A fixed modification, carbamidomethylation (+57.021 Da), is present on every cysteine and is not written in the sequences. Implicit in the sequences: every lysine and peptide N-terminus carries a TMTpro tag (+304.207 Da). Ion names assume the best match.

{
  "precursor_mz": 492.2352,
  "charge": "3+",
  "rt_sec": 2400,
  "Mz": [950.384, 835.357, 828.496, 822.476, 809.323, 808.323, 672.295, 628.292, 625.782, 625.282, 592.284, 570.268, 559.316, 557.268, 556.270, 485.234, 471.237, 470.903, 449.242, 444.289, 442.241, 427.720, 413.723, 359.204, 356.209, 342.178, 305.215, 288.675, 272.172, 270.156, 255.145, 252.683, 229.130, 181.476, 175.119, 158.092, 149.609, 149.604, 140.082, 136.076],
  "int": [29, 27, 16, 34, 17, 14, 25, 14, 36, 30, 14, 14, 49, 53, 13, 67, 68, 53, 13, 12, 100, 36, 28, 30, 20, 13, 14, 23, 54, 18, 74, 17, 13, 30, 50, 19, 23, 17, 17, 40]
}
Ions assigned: 442.241 = y4-CH4SO | 255.145 = y2-NH3 | 471.237 = parent-CH4SO+++ iso1 | 485.234 = b5++ | 272.172 = y2 | 470.903 = parent-CH4SO+++ | 557.268 = y5-CH4SO | 175.119 = y1 | 559.316 = b2-NH3 | 136.076 = immonium Y | 427.720 = b4++ | 359.204 = y3 | 950.384 = y8-CH4SO | 835.357 = y7-CH4SO | 672.295 = y6-CH4SO | 288.675 = b2++ | 158.092 = y1-NH3 | 305.215 = whole tag | 342.178 = y3-NH3
Putative IDs:
* RDYDDM(ox)SPR [99%]
PTMs: oxidation on M6
Elemental formula: C54[13C]7H96N16[15N]2O22S
Theoretical neutral mass: 1473.6843 Da
Error: -0.3 ppm
Matched intensity: 67%
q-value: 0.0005
Observed mass: 1473.684 Da

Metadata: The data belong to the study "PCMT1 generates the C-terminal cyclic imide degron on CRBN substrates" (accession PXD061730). Species listed for the study: Homo sapiens and Mus musculus. Conditions of this sample: run type: fraction series; material: hippocampus; tmt channels: wild type and Crbn knockout mice (4 each); fraction: 7. The proteins underwent trypsin digestion. Instrument = Orbitrap Eclipse; fragmentation = HCD.